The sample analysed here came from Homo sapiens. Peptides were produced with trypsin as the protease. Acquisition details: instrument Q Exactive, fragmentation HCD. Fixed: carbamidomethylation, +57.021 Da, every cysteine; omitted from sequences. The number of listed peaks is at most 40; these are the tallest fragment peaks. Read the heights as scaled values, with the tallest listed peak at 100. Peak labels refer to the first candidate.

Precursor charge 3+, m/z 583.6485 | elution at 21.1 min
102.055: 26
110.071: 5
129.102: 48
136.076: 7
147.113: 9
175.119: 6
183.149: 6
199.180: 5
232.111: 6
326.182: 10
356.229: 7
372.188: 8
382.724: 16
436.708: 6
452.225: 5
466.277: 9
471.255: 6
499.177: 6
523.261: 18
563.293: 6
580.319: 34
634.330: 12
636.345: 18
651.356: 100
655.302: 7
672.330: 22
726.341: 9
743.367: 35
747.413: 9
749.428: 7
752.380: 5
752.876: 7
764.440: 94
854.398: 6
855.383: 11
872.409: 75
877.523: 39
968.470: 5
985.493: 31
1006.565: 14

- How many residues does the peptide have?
  Peptide length = 15 residues.

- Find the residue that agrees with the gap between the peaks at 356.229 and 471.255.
  Spacing 115.026 -> aspartate (D), residue mass 115.027.

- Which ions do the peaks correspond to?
  147.113: y1
466.277: y3
580.319: y4
651.356: y5
326.182: y5^2
764.440: y6
382.724: y6^2
877.523: y7
1006.565: y8
356.229: b3
471.255: b4
672.330: b6
743.367: b7
372.188: b7^2
872.409: b8
436.708: b8^2
985.493: b9
129.102: y1-H2O
563.293: y4-NH3
634.330: y5-NH3
747.413: y6-NH3
752.380: y13-H2O^2
752.876: y13-NH3^2
655.302: b6-NH3
726.341: b7-NH3
854.398: b8-H2O
855.383: b8-NH3
968.470: b9-NH3
102.055: imm(E)
136.076: imm(Y)

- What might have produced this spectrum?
  1. KVQDSNAEILANYRK (secure)

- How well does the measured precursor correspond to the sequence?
  The error is +1.1 ppm, given a calculated m/z of 583.6478.

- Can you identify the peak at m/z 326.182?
  The signal at m/z 326.182 corresponds to y5^2, namely the last 5 residues (ANYRK), charge 2+.

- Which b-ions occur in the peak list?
  b3, b4, b6, b7, b8 and b9.